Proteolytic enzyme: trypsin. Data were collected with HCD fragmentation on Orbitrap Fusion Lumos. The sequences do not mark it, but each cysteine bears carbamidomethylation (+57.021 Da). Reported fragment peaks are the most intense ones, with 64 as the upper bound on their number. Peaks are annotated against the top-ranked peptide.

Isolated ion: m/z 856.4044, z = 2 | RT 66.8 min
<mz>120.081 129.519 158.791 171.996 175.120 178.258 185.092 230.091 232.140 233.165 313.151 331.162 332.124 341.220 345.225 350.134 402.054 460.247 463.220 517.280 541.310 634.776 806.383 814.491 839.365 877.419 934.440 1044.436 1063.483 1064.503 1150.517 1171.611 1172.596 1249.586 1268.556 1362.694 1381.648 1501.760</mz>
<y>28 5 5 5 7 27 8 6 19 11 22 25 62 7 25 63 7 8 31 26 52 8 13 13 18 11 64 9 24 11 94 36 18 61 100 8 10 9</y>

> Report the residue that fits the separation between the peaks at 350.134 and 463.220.
The residue mass of leucine or isoleucine (L/I) is 113.084, which matches the gap of 113.086.

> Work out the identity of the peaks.
* 120.081 = F immonium
* 175.120 = y1
* 232.140 = y2
* 332.124 = b3-18
* 345.225 = y3
* 350.134 = b3
* 460.247 = y4
* 463.220 = b4
* 806.383 = y7
* 877.419 = y8
* 934.440 = y9
* 1063.483 = y10
* 1150.517 = y11
* 1249.586 = y12

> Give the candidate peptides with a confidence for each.
* DSFIVSEGANTMDIGR (0.90)

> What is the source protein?
2-hydroxyacyl-CoA lyase 1 (Hacl1, Q9QXE0), residues 394 to 409.